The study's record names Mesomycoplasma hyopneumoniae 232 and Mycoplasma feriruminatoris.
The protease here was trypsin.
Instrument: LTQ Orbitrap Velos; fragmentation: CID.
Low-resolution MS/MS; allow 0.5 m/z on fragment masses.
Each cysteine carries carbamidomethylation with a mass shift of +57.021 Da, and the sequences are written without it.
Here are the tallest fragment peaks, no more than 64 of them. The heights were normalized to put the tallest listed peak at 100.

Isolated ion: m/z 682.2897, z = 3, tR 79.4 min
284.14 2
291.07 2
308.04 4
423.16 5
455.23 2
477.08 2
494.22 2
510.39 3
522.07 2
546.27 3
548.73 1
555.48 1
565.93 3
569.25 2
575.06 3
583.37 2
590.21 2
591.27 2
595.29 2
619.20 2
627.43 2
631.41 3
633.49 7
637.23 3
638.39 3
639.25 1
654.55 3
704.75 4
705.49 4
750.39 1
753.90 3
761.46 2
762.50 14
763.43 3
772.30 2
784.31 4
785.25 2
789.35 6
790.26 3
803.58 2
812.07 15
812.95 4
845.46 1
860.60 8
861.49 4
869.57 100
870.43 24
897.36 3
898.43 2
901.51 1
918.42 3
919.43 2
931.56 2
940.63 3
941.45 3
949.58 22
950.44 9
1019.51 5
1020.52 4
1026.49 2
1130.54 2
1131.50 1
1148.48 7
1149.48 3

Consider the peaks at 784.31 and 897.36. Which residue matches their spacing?
Spacing 113.05 -> leucine or isoleucine (L/I), residue mass 113.08.

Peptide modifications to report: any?
No modifications to list.

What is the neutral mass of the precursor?
2043.847 Da, where the mass equals 3 times (m/z − 1.00728).

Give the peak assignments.
- y2, 284.14
- y4, 546.27
- y6, 789.35
- y7, 918.42
- y8, 1019.51
- y8²⁺, 510.39
- y9, 1148.48
- y10²⁺, 631.41
- y11²⁺, 704.75
- y12²⁺, 762.50
- y13²⁺, 812.07
- y14²⁺, 869.57
- y15²⁺, 949.58
- b2, 308.04
- b3, 423.16
- b5, 637.23
- b6, 784.31
- b7, 897.36
- y14-H2O²⁺, 860.60
- b6 iso1, 785.25
- y6 iso1, 790.26
- b7 iso1, 898.43
- y7 iso1, 919.43
- y8 iso1, 1020.52
- y9 iso1, 1149.48

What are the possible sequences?
1. FCDVDFIETENEFDHK, probability 99%

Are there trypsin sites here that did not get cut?
Zero missed sites.